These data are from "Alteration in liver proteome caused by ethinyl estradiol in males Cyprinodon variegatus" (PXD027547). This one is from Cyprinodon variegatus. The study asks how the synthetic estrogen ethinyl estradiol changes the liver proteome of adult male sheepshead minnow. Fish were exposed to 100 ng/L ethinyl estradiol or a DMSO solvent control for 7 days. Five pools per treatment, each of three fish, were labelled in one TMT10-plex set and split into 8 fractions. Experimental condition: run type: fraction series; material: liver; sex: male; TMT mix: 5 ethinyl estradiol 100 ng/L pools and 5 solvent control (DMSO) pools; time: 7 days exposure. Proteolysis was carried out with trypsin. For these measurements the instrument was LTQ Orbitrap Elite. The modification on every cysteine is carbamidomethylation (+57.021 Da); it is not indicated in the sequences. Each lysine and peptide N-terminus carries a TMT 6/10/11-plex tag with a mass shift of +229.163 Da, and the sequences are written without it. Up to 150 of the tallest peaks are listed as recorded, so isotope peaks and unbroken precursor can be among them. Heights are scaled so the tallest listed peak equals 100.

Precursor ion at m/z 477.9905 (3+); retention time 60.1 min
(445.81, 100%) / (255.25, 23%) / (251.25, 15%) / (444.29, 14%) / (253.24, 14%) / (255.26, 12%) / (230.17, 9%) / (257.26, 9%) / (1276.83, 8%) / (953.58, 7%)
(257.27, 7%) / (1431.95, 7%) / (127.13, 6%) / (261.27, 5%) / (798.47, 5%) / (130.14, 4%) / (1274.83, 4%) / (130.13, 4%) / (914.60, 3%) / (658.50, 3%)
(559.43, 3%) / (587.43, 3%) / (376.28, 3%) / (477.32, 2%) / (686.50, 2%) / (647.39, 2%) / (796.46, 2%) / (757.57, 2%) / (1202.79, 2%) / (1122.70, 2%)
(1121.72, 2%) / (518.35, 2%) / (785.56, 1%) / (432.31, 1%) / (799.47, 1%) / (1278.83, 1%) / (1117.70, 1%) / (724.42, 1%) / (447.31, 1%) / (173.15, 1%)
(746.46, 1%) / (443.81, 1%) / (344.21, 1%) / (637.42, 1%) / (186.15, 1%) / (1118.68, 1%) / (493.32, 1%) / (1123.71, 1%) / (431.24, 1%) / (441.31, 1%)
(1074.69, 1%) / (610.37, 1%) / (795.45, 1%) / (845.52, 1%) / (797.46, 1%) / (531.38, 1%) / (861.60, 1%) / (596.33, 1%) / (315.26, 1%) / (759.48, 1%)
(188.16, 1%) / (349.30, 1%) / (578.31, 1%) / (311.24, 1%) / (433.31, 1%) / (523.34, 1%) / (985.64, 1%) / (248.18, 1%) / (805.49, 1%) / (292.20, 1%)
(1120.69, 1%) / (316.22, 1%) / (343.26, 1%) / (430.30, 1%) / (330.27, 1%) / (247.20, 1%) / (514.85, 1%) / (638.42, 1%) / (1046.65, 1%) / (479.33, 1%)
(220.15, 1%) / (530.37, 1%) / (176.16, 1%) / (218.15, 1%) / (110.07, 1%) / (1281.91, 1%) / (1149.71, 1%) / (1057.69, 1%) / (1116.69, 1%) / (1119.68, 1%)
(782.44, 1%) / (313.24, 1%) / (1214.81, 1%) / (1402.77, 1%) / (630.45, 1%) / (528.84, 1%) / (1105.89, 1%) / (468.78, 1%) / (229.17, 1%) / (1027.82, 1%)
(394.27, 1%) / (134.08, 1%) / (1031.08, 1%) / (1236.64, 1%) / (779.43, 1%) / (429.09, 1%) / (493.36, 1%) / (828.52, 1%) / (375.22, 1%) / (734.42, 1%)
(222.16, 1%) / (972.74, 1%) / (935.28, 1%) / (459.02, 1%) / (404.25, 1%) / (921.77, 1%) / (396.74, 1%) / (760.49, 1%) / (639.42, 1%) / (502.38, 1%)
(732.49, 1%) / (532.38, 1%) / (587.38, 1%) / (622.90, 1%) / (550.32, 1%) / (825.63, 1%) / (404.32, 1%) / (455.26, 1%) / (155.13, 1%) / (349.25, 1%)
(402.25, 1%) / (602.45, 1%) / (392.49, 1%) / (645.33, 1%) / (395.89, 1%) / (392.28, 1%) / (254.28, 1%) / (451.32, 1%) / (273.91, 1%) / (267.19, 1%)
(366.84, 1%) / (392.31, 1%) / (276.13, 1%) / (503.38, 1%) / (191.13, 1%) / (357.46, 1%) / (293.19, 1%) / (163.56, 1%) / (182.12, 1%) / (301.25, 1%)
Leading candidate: KVVEAAK
Estimated probability: 90%
Cleavages seen: 6 of 6 | Protein: Proliferation-associated 2G4, a (A0A3Q2DKN0) | Protein's organism: Cyprinodon variegatus | Measured neutral mass: 1430.950 Da | Stretches of unproven order: none
Peak annotations:
127.13 reporter
130.13 reporter
130.14 reporter
230.17 whole tag
376.28 y(1)+
447.31 y(2)+
493.32 b(5)++
518.35 y(3)+
528.84 b(6)++
559.43 a(1)+
587.43 b(1)+
647.39 y(4)+
658.50 a(2)+
686.50 b(2)+
746.46 y(5)+
757.57 a(3)+
785.56 b(3)+
845.52 y(6)+
914.60 b(4)+
985.64 b(5)+
1431.95 precursor+